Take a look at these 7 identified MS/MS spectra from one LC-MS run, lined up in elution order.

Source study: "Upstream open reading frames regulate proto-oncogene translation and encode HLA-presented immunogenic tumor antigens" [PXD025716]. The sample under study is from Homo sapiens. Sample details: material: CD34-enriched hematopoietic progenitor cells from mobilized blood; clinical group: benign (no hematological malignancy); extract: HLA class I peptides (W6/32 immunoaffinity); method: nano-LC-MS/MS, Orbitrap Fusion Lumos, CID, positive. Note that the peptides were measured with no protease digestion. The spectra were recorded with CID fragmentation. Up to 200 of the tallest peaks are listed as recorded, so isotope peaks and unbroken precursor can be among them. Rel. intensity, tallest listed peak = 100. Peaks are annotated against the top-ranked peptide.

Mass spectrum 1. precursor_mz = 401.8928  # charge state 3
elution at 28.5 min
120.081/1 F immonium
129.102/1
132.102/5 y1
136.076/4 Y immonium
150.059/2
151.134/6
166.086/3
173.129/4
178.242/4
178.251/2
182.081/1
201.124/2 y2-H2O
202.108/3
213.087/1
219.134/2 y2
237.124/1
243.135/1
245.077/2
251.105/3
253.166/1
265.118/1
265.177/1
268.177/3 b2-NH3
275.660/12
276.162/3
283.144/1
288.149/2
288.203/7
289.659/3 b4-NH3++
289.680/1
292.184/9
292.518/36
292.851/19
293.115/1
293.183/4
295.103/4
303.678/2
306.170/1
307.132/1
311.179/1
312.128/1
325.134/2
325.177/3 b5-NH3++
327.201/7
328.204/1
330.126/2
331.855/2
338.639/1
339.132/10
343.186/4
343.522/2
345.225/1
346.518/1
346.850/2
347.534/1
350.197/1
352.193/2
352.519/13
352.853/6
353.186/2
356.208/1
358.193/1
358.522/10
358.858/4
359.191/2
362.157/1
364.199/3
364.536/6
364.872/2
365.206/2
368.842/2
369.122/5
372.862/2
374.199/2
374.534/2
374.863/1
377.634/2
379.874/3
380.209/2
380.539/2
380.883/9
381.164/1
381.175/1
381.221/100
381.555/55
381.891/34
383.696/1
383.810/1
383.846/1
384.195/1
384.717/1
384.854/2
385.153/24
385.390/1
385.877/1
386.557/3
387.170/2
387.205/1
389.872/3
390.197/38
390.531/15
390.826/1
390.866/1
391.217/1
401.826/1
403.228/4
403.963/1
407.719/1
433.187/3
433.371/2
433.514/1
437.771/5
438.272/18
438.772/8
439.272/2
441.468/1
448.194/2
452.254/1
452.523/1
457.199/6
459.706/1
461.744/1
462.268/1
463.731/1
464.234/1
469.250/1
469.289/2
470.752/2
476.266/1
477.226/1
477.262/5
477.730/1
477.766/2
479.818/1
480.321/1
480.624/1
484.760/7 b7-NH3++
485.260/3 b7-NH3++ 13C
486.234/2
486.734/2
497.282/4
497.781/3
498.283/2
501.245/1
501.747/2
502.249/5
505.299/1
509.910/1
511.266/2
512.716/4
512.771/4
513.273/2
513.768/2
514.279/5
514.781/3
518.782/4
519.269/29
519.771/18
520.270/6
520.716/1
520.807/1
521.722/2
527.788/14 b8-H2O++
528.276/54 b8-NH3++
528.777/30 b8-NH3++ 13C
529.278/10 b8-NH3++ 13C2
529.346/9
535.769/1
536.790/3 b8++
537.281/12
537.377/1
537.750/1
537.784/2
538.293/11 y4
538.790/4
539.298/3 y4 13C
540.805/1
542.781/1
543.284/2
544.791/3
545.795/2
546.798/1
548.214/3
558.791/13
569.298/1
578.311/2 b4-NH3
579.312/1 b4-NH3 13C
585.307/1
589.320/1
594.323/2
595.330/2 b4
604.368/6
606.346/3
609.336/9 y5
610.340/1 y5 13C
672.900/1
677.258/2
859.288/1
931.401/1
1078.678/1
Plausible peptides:
#1 KRFYARYSL - 90%
Share of listed intensity explained: 17%
Bonds covered: 4 of 8
Observed mass: 1202.657 Da

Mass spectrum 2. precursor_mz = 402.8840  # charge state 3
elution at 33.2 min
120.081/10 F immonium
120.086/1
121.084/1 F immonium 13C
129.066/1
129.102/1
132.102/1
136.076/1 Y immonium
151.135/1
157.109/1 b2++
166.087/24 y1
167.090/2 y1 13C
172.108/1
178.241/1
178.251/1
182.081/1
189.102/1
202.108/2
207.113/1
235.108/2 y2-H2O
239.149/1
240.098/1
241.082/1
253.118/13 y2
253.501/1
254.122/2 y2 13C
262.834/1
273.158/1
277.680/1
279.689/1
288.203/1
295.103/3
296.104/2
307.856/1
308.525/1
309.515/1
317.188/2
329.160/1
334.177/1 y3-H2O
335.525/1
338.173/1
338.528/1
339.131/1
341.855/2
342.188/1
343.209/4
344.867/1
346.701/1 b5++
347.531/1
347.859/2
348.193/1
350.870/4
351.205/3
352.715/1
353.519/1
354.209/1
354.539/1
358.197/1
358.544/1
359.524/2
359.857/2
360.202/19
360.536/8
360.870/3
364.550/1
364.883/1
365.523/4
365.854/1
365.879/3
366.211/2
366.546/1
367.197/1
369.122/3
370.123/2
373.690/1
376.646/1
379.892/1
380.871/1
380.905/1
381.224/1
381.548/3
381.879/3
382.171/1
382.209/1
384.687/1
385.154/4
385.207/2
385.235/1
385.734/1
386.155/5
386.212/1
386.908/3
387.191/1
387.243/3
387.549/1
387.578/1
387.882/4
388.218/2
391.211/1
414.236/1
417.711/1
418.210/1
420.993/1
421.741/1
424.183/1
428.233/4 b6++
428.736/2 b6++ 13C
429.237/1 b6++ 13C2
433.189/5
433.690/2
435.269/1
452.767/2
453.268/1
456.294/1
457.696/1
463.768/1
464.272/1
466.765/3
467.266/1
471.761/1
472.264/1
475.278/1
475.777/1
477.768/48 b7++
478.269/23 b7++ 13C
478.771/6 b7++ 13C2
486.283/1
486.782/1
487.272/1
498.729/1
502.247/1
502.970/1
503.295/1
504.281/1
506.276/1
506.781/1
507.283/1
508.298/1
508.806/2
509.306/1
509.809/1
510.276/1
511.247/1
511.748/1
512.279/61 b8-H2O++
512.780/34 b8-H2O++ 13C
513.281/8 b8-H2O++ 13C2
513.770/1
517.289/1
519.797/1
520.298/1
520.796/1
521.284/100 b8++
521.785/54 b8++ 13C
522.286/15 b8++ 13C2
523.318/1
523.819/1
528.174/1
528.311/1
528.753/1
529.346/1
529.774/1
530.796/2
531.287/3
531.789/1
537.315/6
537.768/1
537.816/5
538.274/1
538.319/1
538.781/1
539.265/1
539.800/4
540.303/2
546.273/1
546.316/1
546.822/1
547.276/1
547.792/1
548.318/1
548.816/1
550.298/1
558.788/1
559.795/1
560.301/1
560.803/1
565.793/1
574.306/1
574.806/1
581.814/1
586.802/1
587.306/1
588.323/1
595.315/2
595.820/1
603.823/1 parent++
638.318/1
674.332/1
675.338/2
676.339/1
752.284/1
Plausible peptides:
#1 RRHELYVSF - 90%
Share of listed intensity explained: 64%
Bonds covered: 5 of 8
Observed mass: 1205.630 Da

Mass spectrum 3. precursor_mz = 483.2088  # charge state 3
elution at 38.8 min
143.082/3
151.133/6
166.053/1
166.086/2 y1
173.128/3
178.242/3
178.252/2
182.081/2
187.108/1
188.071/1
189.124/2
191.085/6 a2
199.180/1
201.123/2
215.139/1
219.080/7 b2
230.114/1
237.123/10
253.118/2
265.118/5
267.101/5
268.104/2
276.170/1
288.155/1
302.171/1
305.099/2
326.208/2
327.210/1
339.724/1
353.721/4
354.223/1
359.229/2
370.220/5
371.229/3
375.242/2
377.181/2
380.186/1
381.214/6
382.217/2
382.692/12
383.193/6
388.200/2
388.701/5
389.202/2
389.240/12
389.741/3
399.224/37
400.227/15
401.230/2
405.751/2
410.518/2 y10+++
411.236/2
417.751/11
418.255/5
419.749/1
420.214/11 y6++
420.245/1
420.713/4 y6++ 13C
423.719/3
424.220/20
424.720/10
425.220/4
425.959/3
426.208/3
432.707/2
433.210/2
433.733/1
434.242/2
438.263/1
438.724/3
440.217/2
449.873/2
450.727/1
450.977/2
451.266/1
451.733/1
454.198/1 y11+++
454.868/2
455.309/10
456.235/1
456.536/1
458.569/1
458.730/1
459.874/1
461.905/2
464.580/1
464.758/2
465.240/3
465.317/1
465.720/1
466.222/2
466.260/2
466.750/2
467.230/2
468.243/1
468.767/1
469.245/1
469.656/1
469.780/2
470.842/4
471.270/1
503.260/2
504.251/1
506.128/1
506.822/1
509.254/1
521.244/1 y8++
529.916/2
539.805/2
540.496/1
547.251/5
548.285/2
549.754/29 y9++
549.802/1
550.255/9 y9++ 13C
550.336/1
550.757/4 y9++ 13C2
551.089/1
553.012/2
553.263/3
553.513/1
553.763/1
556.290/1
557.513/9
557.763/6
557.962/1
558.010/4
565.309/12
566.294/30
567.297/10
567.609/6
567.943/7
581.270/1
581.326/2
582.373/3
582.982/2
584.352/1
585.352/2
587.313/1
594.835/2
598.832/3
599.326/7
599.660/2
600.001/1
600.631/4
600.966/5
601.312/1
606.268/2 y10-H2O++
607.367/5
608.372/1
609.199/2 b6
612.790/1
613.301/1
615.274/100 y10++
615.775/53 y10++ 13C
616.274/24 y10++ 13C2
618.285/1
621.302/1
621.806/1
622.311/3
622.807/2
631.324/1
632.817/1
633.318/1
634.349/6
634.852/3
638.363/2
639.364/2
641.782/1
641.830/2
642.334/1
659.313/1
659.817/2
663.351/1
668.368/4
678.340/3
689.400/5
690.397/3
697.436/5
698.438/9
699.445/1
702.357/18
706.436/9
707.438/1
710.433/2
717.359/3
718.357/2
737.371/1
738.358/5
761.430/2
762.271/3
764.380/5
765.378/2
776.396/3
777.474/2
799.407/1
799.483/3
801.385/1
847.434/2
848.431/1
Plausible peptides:
#1 SMMGSDMRTERF - 90%
Share of listed intensity explained: 29%
Bonds covered: 6 of 11
Observed mass: 1446.605 Da

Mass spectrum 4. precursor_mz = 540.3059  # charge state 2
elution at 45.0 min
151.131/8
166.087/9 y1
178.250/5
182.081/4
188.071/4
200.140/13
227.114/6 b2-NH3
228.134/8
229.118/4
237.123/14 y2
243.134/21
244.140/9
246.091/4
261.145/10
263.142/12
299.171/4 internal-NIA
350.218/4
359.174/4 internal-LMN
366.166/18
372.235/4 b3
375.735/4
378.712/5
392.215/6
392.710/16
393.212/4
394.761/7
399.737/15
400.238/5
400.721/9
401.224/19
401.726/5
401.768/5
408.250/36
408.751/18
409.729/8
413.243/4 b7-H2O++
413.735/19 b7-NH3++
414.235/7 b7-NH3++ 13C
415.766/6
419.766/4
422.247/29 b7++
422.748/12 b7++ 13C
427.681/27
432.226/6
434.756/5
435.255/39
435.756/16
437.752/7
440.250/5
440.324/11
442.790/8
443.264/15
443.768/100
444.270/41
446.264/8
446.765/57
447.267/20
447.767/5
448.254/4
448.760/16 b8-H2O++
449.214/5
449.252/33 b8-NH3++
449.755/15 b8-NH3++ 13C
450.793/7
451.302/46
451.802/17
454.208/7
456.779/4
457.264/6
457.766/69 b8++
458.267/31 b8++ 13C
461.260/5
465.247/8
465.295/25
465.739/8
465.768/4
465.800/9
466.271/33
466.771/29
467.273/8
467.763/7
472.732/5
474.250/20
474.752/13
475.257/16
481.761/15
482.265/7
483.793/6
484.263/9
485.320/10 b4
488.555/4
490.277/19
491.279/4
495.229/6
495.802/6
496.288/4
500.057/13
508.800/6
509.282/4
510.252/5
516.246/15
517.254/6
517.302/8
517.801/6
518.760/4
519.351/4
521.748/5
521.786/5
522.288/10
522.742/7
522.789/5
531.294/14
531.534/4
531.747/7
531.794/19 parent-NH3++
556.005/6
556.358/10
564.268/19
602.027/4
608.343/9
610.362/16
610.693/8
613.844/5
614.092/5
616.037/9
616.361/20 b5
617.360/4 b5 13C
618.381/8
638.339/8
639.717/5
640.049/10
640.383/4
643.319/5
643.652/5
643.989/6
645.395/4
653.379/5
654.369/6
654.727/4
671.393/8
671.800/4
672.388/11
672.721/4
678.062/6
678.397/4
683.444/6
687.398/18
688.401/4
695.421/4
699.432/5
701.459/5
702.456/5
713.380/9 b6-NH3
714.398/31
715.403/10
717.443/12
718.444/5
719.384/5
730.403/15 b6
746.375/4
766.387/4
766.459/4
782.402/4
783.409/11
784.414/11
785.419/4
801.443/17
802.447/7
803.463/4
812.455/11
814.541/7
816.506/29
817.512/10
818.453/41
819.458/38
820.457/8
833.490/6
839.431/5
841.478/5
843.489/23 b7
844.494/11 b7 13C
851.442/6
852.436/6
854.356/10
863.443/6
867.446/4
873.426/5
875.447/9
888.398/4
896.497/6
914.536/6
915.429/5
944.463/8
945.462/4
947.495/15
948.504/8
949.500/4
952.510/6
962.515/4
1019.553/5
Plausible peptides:
#1 SRKLMNIAF - 99%
Share of listed intensity explained: 18%
Bonds covered: 6 of 8
Observed mass: 1078.597 Da
Likely co-fragmented peptide: RYIANTVEL (2+, m/z 539.80): y2 261.145, y4 461.260, b6 719.384, b7 818.453, b8 947.495

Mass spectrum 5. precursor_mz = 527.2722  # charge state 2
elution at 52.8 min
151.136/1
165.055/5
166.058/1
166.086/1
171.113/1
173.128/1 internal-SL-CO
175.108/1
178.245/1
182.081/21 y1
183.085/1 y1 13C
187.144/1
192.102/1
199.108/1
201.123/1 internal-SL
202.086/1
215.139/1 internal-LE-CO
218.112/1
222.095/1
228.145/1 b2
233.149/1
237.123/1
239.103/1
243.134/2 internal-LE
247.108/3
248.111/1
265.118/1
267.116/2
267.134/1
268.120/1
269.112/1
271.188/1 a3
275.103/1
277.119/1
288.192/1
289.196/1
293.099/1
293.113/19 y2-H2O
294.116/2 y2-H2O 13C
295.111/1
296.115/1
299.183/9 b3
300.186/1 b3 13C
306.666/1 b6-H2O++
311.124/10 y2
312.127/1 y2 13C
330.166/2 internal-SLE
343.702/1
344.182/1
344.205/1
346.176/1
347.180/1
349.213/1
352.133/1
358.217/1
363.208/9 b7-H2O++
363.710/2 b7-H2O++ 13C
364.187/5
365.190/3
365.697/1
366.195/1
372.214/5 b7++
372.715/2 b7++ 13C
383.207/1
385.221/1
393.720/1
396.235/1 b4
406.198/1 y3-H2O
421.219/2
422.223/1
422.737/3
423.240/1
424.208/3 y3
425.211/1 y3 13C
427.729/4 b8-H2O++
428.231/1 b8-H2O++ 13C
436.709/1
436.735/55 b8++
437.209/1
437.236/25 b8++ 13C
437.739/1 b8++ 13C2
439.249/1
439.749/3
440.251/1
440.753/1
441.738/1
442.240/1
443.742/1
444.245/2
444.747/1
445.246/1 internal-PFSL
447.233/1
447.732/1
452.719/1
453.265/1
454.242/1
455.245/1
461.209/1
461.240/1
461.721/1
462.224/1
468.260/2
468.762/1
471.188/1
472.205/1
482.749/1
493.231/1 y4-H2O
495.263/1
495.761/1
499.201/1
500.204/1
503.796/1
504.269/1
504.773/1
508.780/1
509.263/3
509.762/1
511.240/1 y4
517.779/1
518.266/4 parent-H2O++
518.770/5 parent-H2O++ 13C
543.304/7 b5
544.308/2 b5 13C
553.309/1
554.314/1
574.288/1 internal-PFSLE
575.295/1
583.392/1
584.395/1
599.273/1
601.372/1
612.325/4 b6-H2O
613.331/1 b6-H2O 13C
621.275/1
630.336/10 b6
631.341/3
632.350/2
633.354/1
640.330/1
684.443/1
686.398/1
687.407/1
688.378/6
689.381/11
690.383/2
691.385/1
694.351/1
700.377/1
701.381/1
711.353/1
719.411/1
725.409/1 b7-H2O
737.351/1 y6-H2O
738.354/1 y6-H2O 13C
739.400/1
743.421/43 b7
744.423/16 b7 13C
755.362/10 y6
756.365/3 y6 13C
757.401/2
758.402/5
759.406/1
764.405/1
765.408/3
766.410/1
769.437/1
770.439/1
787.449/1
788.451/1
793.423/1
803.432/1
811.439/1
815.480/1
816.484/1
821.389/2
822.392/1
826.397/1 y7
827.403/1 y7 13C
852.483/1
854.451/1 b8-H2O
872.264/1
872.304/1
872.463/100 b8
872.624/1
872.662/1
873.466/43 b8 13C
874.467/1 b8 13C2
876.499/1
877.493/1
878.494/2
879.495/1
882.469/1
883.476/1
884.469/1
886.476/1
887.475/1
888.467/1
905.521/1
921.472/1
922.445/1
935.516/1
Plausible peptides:
#1 RAAPFSLEY - 99%
Share of listed intensity explained: 76%
Bonds covered: 7 of 8
Observed mass: 1052.530 Da
Likely co-fragmented peptide: YTRPGLPTF (2+, m/z 526.28): y1 166.086, b2 265.118, y2 267.134, y3 364.187, b3 421.219, b5 575.295, y6 631.341, b6 688.378, y7 787.449, b8 886.476

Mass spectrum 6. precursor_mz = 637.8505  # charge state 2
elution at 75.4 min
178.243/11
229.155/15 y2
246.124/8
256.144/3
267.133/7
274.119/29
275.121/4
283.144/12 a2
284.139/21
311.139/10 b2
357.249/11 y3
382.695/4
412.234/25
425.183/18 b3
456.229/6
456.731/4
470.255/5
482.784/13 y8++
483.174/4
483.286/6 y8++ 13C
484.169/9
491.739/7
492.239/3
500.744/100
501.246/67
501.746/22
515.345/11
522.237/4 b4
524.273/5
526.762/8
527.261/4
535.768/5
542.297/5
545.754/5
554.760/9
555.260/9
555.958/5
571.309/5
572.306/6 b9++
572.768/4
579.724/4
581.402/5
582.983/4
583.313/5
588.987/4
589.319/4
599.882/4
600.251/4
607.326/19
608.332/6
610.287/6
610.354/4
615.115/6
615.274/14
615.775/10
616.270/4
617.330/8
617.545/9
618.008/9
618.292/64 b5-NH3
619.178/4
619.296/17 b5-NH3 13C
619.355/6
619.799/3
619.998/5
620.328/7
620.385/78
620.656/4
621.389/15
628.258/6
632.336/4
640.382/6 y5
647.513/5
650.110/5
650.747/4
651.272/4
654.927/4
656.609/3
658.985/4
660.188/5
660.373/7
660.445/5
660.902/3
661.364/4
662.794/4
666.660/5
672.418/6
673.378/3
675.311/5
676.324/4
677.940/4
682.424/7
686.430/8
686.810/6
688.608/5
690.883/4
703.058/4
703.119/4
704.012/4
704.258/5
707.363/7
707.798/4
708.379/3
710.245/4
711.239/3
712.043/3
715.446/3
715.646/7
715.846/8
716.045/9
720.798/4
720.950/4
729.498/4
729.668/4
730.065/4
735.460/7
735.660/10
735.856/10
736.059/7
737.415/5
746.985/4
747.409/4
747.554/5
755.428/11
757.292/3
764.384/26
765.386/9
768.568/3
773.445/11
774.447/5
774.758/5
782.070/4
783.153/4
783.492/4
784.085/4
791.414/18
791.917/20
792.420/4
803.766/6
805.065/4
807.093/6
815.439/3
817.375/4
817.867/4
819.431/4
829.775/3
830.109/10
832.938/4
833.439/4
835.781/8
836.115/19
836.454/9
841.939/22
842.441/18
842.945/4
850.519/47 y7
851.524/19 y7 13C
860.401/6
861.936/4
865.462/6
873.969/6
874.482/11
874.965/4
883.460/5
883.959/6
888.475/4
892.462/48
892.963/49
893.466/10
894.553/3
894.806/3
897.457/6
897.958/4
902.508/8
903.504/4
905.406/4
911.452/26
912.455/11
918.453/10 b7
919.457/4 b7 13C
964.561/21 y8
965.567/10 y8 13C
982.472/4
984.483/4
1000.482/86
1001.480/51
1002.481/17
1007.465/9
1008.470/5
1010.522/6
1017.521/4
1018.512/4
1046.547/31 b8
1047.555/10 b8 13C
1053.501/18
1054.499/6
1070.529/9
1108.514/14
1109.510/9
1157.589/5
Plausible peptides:
#1 FYNPIPWKPI - 99%
Share of listed intensity explained: 17%
Bonds covered: 7 of 9
Observed mass: 1273.686 Da

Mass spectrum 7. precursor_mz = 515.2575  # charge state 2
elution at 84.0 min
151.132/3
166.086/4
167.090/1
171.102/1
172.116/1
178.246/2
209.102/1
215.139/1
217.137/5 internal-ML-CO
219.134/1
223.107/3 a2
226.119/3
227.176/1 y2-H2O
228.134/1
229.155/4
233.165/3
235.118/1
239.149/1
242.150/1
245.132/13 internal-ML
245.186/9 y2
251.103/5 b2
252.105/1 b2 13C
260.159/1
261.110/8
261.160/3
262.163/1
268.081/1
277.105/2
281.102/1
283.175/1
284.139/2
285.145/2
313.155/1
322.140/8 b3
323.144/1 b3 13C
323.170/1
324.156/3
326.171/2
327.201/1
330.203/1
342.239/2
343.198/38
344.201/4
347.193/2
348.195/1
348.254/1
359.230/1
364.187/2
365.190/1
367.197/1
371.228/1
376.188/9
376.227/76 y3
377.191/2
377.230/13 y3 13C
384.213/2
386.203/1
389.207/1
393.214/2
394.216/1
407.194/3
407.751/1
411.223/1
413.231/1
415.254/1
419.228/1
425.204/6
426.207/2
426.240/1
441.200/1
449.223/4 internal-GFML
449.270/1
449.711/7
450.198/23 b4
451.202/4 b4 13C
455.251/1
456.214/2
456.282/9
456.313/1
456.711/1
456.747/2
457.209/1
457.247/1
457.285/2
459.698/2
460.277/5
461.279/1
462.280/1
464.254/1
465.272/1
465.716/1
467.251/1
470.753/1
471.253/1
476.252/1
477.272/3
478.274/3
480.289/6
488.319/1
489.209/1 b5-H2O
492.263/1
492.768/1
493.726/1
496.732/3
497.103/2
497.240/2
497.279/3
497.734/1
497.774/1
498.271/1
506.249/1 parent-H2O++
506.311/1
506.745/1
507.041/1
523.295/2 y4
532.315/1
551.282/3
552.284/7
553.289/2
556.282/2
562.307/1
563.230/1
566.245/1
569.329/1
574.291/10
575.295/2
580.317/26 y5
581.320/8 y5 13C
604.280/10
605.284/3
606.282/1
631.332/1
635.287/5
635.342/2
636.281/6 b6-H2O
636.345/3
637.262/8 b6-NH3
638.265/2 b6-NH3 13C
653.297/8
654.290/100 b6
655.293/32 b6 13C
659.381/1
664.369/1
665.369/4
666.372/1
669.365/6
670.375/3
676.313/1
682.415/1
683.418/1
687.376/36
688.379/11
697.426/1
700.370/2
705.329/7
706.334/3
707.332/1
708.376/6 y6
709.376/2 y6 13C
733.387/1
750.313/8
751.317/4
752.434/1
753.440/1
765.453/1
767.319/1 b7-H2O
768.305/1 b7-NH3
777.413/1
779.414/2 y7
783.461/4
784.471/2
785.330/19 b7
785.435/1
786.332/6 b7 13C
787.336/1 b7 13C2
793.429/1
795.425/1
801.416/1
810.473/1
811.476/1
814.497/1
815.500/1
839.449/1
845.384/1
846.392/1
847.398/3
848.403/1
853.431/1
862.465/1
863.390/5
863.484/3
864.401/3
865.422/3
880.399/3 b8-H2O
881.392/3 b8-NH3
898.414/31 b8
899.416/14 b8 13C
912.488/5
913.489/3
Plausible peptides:
#1 SYAQGFMLL - 99%
Share of listed intensity explained: 51%
Bonds covered: 7 of 8
Observed mass: 1028.500 Da
Likely co-fragmented peptide: SYLIGTNLF (2+, m/z 514.28): y1 166.086, b3 364.187, y3 393.214, b4 477.272, y5 551.282, b6 635.342, y6 664.369, b8 862.465